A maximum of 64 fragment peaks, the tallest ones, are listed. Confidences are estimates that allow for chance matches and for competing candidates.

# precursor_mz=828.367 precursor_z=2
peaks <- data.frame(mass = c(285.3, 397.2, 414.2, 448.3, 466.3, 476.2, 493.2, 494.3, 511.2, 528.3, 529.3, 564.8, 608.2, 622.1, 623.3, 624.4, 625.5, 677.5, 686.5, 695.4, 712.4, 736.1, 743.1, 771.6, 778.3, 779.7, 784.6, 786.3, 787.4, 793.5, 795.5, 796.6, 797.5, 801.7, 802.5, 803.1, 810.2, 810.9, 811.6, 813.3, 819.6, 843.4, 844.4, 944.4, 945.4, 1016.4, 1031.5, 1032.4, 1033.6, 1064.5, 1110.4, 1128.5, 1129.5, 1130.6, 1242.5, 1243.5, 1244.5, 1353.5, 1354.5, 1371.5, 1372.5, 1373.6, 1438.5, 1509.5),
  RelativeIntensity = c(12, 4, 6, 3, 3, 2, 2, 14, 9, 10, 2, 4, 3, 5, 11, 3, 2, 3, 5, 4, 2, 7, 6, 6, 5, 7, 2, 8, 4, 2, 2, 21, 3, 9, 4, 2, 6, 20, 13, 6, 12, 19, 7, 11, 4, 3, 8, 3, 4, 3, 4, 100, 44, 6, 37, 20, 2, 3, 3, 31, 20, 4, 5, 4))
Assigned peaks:
y4	494.3
y5 +E	623.3
y6 +Y	786.3
y7 +G	843.4
y8 +T	944.4
y9 +S	1031.5
y10 +P	1128.5
y10 2+	564.8
y11 +N	1242.5
y12 +E	1371.5
y12 2+	686.5
b3 +NGI	285.3
b4 +E	414.2
b5 +N	528.3
b7 +PS	712.4
b8 +T	813.3
b10 +GY	1033.6
b13 +EM[+15.9949]E	1438.5
b14 +A	1509.5
y4-H2O	476.2
y10-H2O	1110.4
y12-H2O	1353.5
b4-NH3	397.2
b5-NH3	511.2
b6-NH3	608.2
b7-NH3	695.4
b8-H2O	795.5
b10-NH3	1016.4
p-H2O 2+	819.6
b5 M+1	529.3
y5 M+1	624.4
y6 M+1	787.4
y7 M+1	844.4
y8 M+1	945.4
y9 M+1	1032.4
y10 M+1	1129.5
y11 M+1	1243.5
y12 M+1	1372.5
Proposed sequence: NGIENPSTGYEM[+15.9949]EAK
Match probability: 0.99
Modified residues: oxidation on M12; Chemical formula: C68H106N18O28S; Theoretical neutral mass: 1654.7145 Da; Intensity explained: 75%; Bonds covered: 11 of 14; Residues the ladder does not order: N1-I3, M12-E13

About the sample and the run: Material from Magallana gigas was analysed. The proteins underwent trypsin digestion. Fragmentation: CID. MS2 resolution: low (0.5 m/z tolerance).